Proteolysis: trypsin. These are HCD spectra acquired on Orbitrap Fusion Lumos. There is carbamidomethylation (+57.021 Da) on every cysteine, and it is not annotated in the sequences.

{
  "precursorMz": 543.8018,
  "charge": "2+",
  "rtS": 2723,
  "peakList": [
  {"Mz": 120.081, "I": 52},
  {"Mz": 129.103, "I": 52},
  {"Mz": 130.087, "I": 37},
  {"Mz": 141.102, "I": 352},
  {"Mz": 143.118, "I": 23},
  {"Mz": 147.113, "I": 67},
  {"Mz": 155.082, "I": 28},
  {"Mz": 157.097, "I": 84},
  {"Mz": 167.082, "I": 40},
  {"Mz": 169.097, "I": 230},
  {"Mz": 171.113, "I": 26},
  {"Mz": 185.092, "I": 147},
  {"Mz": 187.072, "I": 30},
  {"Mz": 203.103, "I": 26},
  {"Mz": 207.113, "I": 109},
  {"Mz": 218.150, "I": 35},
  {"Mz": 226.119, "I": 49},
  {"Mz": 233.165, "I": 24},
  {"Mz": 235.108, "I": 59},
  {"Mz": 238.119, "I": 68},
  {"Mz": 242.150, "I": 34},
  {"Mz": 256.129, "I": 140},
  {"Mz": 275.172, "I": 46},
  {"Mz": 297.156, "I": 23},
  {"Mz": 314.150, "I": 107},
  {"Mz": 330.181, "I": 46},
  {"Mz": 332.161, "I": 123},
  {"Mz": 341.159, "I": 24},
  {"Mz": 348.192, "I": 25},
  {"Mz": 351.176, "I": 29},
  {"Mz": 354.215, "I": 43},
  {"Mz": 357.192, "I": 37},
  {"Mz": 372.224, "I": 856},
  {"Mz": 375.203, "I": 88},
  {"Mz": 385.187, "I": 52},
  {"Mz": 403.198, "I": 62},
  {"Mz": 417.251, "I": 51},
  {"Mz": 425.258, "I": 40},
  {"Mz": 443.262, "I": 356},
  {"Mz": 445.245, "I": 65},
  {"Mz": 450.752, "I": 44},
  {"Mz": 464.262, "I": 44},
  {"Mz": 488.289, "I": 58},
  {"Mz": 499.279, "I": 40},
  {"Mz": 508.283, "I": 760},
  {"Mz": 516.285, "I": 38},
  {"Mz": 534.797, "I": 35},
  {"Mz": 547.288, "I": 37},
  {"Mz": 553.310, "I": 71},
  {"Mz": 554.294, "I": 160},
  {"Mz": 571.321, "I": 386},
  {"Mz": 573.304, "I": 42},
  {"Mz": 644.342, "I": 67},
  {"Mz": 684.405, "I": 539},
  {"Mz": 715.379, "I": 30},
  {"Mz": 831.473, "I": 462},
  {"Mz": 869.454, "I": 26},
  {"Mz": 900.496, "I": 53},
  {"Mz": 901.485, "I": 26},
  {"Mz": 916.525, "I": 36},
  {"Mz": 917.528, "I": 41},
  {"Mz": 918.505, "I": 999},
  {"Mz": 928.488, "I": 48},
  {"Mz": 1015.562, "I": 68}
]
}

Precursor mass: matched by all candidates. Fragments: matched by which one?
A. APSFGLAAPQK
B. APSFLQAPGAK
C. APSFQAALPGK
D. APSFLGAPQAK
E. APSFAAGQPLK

Best fit: B

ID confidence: very strong
Peaks accounted for:
147.113: y1
218.150: y2
275.172: y3
372.224: y4
443.262: y5
571.321: y6
684.405: y7
831.473: y8
918.505: y9
1015.562: y10
508.283: y10^2
169.097: b2
256.129: b3
403.198: b4
516.285: b5
644.342: b6
715.379: b7
869.454: b9
129.103: y1-H2O
130.087: y1-NH3
354.215: y4-H2O
554.294: y6-NH3
900.496: y9-H2O
901.485: y9-NH3
450.752: y9-H2O^2
499.279: y10-H2O^2
238.119: b3-H2O
385.187: b4-H2O
141.102: a2
375.203: a4
488.289: a5
534.797: parent-H2O^2
155.082: int PG
157.097: int PS-CO
167.082: int PS-H2O
185.092: int PS
207.113: int SF-CO
226.119: int APG
235.108: int SF
242.150: int LQ
297.156: int QAP
314.150: int PSF-H2O
330.181: int SFL-H2O
332.161: int PSF
348.192: int SFL
445.245: int PSFL
573.304: int PSFLQ
120.081: imm(F)